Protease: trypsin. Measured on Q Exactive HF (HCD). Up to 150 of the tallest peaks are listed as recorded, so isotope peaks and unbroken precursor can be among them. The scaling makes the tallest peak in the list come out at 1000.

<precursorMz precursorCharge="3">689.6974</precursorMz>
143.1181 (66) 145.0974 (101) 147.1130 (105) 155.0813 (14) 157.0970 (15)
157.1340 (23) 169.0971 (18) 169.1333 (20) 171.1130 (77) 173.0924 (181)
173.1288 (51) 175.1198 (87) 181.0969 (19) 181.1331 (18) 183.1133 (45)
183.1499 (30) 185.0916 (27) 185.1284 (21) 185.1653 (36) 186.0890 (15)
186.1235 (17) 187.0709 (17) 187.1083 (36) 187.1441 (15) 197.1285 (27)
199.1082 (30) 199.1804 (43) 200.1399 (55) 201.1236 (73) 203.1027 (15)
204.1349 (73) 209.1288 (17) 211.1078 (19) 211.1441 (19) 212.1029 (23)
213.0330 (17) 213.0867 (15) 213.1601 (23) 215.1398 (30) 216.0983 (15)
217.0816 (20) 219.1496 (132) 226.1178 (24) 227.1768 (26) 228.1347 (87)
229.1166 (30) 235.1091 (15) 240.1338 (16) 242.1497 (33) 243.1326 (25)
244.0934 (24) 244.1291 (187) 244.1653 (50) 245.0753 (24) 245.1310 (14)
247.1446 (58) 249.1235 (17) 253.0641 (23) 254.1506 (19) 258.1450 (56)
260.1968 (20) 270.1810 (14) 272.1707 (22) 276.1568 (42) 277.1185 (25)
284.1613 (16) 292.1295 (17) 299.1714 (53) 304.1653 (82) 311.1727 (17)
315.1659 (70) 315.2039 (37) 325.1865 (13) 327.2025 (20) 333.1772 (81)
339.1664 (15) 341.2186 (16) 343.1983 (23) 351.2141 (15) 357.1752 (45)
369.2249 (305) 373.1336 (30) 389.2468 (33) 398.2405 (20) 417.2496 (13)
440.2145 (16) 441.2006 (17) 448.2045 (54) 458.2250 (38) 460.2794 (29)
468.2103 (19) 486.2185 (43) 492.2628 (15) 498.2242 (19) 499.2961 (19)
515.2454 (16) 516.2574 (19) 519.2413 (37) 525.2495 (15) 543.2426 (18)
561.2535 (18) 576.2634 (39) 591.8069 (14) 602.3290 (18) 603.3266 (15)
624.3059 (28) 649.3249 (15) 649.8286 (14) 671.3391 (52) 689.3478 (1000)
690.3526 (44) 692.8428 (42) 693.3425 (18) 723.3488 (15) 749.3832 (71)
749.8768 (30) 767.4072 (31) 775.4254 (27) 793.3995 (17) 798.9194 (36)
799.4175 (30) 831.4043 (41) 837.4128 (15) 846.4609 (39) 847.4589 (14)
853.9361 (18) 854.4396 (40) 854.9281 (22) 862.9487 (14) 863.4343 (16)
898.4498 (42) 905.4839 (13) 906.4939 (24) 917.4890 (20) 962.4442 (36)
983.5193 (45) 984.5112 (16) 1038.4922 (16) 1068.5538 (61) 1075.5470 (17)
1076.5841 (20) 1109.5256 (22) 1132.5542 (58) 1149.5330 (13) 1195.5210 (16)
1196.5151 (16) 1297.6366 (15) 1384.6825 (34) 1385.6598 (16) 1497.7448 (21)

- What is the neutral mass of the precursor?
  2066.070 Da; that is (m/z − 1.00728) times 3.

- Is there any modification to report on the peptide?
  No, nothing to report.

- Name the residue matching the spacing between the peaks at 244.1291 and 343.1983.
  Peak-to-peak difference 99.0692; matches valine (V), residue mass 99.0684.

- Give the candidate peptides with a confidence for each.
    TAAVQVLSDAQHASEVALEK	99%

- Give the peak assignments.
  145.0974 a2, 147.1130 y1, 155.0813 b2-18, 173.0924 b2, 226.1178 b3-18, 242.1497 internal AAV, 244.1291 b3, 245.1310 b3 iso1, 258.1450 y2-18, 276.1568 y2, 299.1714 internal AVQ, 315.2039 a4, 325.1865 b4-18, 327.2025 internal VQV, 341.2186 internal QVL, 343.1983 b4, 389.2468 y3, 398.2405 internal AVQV, 460.2794 y4, 492.2628 y9(2+), 591.8069 y11(2+), 649.3249 y12(2+), 649.8286 y12(2+) iso1, 692.8428 y13(2+), 693.3425 y13(2+) iso1, 749.3832 y14(2+), 775.4254 y7, 798.9194 y15(2+), 799.4175 y15(2+) iso1, 831.4043 b17-17(2+), 846.4609 y8, 847.4589 y8 iso1, 853.9361 y16-18(2+), 854.4396 y16-17(2+), 862.9487 y16(2+), 983.5193 y9, 1297.6366 y12, 1384.6825 y13, 1497.7448 y14

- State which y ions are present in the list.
  y1, y2, y3, y4, y7, y8, y9, y11, y12, y13, y14, y15 and y16.